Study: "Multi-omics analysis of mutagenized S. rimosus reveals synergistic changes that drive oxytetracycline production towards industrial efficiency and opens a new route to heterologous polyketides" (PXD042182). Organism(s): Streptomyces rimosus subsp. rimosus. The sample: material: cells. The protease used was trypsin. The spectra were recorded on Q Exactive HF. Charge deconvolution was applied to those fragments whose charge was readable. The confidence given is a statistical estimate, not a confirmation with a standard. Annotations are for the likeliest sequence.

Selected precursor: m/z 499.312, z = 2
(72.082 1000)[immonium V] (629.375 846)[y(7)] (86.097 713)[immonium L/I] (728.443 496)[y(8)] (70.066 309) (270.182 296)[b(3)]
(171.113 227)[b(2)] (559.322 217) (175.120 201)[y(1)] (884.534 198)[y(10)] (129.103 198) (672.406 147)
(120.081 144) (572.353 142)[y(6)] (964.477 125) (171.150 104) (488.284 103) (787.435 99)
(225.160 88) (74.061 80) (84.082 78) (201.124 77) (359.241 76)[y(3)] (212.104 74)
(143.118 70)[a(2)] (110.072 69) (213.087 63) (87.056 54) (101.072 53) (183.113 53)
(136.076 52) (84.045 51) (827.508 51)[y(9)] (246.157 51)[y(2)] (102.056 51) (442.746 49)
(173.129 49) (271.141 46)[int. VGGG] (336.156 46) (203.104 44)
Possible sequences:
* IGVVGGGVIAR [0.99]
Mods: none; Elemental formula: C44H80N14O12; Explained intensity: 64%; Bonds covered: 8 of 10; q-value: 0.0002; Organism: Streptomyces rimosus; Neutral mass: 996.609 Da; Stretches of unproven order: G6-V8